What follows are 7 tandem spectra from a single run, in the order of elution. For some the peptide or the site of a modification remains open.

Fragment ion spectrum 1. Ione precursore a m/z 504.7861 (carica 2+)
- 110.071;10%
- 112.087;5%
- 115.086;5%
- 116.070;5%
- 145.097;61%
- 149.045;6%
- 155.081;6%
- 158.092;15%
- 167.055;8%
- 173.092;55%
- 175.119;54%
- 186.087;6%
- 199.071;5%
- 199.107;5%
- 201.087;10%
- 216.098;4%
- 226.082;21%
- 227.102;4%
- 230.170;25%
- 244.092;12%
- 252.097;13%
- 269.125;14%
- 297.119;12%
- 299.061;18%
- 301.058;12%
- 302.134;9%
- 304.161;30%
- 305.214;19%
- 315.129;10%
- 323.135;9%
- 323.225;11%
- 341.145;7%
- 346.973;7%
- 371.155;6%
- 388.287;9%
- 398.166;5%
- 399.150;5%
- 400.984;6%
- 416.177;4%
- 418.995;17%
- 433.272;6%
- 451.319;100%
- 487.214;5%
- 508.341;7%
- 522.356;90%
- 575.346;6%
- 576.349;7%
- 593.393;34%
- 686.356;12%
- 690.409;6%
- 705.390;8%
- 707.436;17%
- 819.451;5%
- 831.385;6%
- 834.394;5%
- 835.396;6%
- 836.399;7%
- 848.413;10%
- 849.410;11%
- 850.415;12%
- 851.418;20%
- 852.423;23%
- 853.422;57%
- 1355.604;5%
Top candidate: TAENAAK[TMTpro]
Confidence in the match: 0.98
Mods: a TMTpro tag on K7; Chemical formula: C36[13C]7H74N10[15N]2O15; Calculated mass: 1007.5572 Da; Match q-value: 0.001; Organism: Mus musculus
Fragment assignments: 145.10 = a_2; 155.08 = b_2-H2O; 173.09 = b_2; 297.12 = internal-AEN-H2O; 302.13 = b_3; 305.21 = cleaved tag; 315.13 = internal-AEN; 398.17 = b_4-H2O; 399.15 = b_4-NH3; 416.18 = b_4; 451.32 = y_1; 487.21 = b_5; 522.36 = y_2; 593.39 = y_3; 690.41 = y_4-NH3; 707.44 = y_4; 819.45 = y_5-NH3

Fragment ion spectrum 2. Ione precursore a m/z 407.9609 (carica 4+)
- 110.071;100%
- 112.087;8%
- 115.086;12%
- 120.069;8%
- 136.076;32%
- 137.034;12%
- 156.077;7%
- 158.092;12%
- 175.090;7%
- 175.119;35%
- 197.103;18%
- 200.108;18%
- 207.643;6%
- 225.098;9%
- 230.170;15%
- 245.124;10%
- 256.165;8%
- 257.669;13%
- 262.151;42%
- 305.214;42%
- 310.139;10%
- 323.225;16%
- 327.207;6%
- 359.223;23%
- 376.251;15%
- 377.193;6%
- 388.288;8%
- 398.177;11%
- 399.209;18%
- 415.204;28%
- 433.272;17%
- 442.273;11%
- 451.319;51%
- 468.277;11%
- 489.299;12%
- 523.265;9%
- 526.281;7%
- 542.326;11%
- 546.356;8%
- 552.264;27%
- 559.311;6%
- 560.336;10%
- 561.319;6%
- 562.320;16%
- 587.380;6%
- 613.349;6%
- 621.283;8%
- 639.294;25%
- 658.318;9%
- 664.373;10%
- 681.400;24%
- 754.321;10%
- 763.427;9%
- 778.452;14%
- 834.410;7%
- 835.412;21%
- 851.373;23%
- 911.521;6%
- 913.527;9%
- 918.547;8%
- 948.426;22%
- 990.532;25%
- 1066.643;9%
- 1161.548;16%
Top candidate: [TMTpro]-YGRPPDSHH[Oxidation]SR
Confidence in the match: 0.50
Other possibilities: [TMTpro]-YGRPPDSH[Oxidation]HSR (0.25); another sequence or form (0.25)
The fragments leave the site open.
Fragment assignments (best match): 110.07 = immonium H; 112.09 = immonium R-NH3; 136.08 = immonium Y; 158.09 = y_1-NH3; 175.12 = y_1; 197.10 = internal-SH-CO; 225.10 = internal-SH; 245.12 = y_2-NH3; 262.15 = y_2; 305.21 = cleaved tag; 310.14 = internal-PPD; 398.18 = y_3-NH3; 415.20 = y_3; 468.28 = b_1; 552.26 = y_4; 621.28 = y_5-H2O; 639.29 = y_5; 664.37 = b_3-NH3; 681.40 = b_3; 754.32 = y_6; 778.45 = b_4; 851.37 = y_7; 948.43 = y_8; 990.53 = b_6; 1161.55 = y_10

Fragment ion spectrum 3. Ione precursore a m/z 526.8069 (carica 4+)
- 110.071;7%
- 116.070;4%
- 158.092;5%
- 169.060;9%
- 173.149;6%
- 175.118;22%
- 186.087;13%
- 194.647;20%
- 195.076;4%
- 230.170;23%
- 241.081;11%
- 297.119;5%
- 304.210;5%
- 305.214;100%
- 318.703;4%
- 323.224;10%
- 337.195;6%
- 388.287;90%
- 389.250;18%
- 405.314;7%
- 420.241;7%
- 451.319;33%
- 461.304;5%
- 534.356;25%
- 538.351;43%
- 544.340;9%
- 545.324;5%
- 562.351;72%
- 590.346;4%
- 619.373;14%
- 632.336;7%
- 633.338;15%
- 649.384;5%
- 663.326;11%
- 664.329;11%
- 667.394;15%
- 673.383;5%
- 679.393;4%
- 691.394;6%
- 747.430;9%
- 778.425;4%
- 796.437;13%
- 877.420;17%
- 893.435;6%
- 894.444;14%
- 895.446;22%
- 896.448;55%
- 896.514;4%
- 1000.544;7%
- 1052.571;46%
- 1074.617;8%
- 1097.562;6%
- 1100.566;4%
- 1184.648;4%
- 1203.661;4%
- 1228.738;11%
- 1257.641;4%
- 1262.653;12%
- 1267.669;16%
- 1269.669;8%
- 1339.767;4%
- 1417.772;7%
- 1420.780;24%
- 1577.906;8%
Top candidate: K[TMTpro]EGQEK[TMTpro]EESK[TMTpro]
Confidence in the match: 0.70
Other possibilities: [TMTpro]-KEGQEK[TMTpro]EESK[TMTpro] (0.25)
The fragments leave the site open.
Organism: Mus musculus
Fragment assignments (best match): 305.21 = cleaved tag; 405.31 = a_1; 451.32 = y_1; 534.36 = a_2; 538.35 = y_2; 544.34 = b_2-H2O; 545.32 = b_2-NH3; 562.35 = b_2; 619.37 = b_3; 649.38 = y_3-H2O; 667.39 = y_3; 673.38 = internal-EK[TMTpro]E-H2O; 679.39 = y_6 2+; 691.39 = internal-EK[TMTpro]E; 747.43 = b_4; 778.43 = y_4-H2O; 796.44 = y_4; 1228.74 = y_5; 1339.77 = y_6-H2O; 1420.78 = b_7-NH3

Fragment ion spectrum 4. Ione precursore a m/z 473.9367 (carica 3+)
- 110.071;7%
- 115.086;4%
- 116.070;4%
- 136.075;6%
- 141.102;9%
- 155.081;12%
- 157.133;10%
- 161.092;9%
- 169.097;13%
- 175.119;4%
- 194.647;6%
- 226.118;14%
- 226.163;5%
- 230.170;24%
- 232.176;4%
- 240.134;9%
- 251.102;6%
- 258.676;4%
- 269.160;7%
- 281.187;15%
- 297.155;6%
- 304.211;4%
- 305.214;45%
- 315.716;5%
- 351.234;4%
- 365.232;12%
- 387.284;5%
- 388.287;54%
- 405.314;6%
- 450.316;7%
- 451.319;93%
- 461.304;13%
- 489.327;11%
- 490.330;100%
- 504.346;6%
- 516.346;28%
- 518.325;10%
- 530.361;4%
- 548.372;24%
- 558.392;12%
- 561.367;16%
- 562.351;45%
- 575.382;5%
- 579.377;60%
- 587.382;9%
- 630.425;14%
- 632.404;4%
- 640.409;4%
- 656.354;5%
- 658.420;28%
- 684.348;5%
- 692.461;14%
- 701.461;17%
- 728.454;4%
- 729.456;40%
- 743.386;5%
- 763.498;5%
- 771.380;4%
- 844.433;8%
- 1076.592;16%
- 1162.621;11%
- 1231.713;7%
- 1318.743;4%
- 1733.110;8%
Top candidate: TSGLRPMEPK[TMTpro]
Confidence in the match: 0.98
Mods: a TMTpro tag on K10; Chemical formula: C55[13C]7H107N15[15N]2O18S; Calculated mass: 1418.7876 Da; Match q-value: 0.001; Organism: Mus musculus
Fragment assignments: 161.09 = a_2; 226.16 = y_1 2+; 305.21 = cleaved tag; 451.32 = y_1; 530.36 = y_2-H2O; 548.37 = y_2; 743.39 = b_7; 1231.71 = y_8; 1318.74 = y_9

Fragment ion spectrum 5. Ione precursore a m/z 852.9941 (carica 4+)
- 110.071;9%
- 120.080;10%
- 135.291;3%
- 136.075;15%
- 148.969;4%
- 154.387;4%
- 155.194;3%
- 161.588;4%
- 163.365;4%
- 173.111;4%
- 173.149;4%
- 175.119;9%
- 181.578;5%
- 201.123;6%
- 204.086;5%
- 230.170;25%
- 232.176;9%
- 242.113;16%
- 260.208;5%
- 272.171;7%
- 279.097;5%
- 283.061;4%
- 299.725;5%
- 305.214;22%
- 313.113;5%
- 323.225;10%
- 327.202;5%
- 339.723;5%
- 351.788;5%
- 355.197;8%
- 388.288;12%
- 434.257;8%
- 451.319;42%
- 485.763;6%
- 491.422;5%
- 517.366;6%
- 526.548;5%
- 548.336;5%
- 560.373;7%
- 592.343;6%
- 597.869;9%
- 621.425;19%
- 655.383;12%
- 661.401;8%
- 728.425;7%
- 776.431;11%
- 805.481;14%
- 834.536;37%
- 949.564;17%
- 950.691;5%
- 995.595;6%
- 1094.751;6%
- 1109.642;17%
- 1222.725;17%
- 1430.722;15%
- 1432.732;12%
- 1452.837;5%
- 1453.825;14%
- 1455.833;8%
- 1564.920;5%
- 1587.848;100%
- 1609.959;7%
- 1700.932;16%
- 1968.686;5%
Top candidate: [TMTpro]-EK[TMTpro]ENLSYDLVPMK[TMTpro]N[Deamidated]GGVGIK[TMTpro]
Confidence in the match: 0.90
Mods: a TMTpro tag on the N-terminus, a TMTpro tag on K2, a TMTpro tag on K13, deamidation on N14 and a TMTpro tag on K20; Chemical formula: C128[13C]28H258N28[15N]8O44S; Calculated mass: 3407.9481 Da; Organism: Mus musculus
Fragment assignments: 136.08 = immonium Y; 201.12 = internal-LS; 279.10 = internal-YD; 305.21 = cleaved tag; 327.20 = internal-GVGI; 434.26 = b_1; 451.32 = y_1; 548.34 = internal-K[TMTpro]N[Deamidated]; 621.43 = y_3; 655.38 = b_6 2+; 661.40 = internal-PMK[TMTpro]; 776.43 = internal-PMK[TMTpro]N[Deamidated]; 805.48 = y_10 2+; 834.54 = y_6; 949.56 = y_7; 995.60 = b_3; 1109.64 = b_4; 1222.73 = b_5; 1587.85 = b_8; 1609.96 = y_10; 1700.93 = b_9

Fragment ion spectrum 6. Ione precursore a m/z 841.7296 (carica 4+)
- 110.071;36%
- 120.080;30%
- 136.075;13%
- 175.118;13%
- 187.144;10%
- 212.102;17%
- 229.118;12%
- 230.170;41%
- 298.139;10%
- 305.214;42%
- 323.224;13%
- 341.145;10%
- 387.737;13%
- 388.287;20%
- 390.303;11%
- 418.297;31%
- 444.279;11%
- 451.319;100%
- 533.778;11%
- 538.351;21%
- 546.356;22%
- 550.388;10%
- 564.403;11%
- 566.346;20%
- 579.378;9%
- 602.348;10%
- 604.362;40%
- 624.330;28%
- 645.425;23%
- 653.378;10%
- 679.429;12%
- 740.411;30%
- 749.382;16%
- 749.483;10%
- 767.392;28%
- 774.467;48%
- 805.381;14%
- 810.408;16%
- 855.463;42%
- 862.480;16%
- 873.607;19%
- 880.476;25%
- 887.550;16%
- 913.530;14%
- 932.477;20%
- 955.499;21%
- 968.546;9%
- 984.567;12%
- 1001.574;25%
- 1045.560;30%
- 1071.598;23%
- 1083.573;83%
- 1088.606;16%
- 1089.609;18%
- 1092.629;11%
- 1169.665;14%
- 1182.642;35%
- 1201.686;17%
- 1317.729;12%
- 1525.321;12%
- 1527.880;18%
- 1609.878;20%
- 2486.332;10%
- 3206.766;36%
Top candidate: [TMTpro]-ISELDAFLK[TMTpro]EPALNEANLSNLK[TMTpro] with a sodium ion in place of a proton (+21.982 Da); the site is not settled
Confidence in the match: 0.40
Other possibilities: another sequence or form (0.60)
Fragment assignments: 120.08 = immonium F; 305.21 = cleaved tag; 390.30 = a_1; 418.30 = b_1; 451.32 = y_1; 564.40 = y_2; 862.48 = b_5; 1609.88 = y_12; 2486.33 = b_17

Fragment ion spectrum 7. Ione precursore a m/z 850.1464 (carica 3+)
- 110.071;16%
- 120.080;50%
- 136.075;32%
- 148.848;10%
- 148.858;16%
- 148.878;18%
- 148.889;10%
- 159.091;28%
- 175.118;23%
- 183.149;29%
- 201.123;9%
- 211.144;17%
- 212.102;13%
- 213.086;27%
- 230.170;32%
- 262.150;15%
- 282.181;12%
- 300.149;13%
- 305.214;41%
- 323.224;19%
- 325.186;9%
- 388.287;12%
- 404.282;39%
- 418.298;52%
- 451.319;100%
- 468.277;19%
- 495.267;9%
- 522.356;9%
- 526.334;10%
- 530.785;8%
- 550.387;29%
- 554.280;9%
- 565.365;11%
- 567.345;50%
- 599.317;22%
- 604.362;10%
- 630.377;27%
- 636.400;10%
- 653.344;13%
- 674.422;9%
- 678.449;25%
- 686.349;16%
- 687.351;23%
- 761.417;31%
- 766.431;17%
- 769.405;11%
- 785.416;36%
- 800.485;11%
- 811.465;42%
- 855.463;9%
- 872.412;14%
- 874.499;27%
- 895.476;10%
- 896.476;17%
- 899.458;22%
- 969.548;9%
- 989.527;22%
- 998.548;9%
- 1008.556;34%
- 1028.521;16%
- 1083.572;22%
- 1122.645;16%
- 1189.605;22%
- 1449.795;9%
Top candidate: [TMTpro]-LPDMLN[Deamidated]AEIVLGNVQNAK[TMTpro]
Confidence in the match: 0.99
Mods: a TMTpro tag on the N-terminus, deamidation on N6 and a TMTpro tag on K18; Chemical formula: C100[13C]14H192N24[15N]4O34S; Calculated mass: 2547.4228 Da; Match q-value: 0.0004; Organism: Mus musculus
Fragment assignments: 305.21 = cleaved tag; 418.30 = b_1; 451.32 = y_1; 522.36 = y_2; 630.38 = b_3; 636.40 = y_3; 761.42 = b_4; 874.50 = b_5; 989.53 = b_6; 1189.61 = b_8

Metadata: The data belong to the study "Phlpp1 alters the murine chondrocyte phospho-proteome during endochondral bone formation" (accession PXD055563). The biological source of the sample is Mus musculus. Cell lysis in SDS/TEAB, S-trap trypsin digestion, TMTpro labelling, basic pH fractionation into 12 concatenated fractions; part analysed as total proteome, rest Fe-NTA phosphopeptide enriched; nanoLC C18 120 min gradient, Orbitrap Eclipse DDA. The protease here was trypsin.